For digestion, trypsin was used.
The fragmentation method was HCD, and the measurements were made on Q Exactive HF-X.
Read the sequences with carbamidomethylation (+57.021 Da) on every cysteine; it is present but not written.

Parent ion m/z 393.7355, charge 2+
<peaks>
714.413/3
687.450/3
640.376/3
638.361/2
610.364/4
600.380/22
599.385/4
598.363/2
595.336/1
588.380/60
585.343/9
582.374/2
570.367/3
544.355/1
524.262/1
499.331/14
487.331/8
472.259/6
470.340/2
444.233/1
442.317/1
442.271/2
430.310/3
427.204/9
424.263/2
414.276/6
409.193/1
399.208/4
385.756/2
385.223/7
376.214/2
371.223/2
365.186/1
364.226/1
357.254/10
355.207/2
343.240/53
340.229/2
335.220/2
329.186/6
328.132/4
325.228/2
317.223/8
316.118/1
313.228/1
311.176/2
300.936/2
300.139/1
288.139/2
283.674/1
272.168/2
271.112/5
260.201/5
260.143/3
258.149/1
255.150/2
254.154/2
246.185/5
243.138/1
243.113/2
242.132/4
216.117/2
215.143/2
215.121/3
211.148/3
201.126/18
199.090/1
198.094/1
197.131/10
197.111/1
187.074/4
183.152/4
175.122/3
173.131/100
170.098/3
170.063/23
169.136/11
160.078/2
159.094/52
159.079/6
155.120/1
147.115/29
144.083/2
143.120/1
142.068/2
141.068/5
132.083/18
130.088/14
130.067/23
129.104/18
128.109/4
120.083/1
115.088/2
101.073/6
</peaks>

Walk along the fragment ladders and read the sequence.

Neutral mass 785.456 Da (precursor m/z 393.7355, 2+).

Stepping through the y ions from the C-terminus, beginning from water plus a proton (19.018):
y1 147.115: +128.097 = K
y2 246.185: +99.070 = V
y3 343.240: +97.055 = P
y(n) 499.331: +156.091 = possibly R, or G + V
y(n) 600.380: +101.049 = T
Intact peptide (MH+) less the final y ion: 186.08 = W

b ions: N-terminus first, starting mass one proton (1.007):
b2 288.139: +287.132 = possibly M + R, or T + W
b(n) 444.233: +156.094 = possibly R, or G + V
Subtract the last b ion from the whole peptide (MH+, less water): 324.22 = a gap, not read here

From these steps alone: WT[gap 156.094]PVK.

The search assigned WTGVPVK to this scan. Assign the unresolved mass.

The gap of 156.094 is GV, calculated 156.090.
The whole peptide comes to 785.444 Da, against 785.456 measured.

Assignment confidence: 0.99
Fragment ions: y(1)-18 129.104, y(1)-17 130.088, y(1) 147.115, imm(W) 159.094, y(2) 246.185, int. GVP 254.154, int. TGV 258.149, a(2) 260.143, b(2) 288.139, y(3)-18 325.228, y(3) 343.240, prec-17(2+) 385.223, b(4) 444.233, y(5) 499.331, y(6)-18 582.374, y(6) 600.380
Likely also present: ADELPIK (2+, m/z 393.23): b(2) 187.074, y(2) 260.201, b(3) 316.118, y(3) 357.254, y(4) 470.340, y(5) 599.385, y(6) 714.413